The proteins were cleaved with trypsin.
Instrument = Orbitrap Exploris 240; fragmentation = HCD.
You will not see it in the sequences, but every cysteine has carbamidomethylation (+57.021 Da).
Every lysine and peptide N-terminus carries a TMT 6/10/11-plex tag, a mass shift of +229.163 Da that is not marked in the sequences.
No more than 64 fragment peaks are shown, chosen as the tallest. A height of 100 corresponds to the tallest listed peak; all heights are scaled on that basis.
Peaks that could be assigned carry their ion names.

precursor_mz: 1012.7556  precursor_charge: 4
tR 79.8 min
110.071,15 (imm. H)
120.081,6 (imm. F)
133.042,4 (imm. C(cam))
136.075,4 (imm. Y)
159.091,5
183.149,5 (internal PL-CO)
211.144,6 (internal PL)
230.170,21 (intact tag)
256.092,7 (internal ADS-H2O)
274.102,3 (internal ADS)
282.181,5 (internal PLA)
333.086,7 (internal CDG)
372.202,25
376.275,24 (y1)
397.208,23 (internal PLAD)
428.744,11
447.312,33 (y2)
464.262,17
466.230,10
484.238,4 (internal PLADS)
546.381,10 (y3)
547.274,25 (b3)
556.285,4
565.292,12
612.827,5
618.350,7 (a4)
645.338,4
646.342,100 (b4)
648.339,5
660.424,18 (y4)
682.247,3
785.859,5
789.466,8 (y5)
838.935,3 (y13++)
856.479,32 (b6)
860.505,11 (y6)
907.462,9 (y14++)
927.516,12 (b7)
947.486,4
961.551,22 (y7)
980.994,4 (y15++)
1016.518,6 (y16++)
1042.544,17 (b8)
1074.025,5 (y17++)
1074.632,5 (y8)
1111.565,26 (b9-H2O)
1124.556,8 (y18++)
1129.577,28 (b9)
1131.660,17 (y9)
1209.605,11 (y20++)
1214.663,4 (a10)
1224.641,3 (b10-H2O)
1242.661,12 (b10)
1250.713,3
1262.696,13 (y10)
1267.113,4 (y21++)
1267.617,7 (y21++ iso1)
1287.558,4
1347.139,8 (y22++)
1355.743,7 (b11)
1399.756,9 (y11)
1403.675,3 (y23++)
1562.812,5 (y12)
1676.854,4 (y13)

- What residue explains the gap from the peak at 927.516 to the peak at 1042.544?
  Between the peaks lies a gap of 115.028, matching aspartate (D), for which the residue mass is 115.027.

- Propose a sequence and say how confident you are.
  MGEVPLADSILCDGLTDAFHNYHMGITAENVAK
Confidence: 99%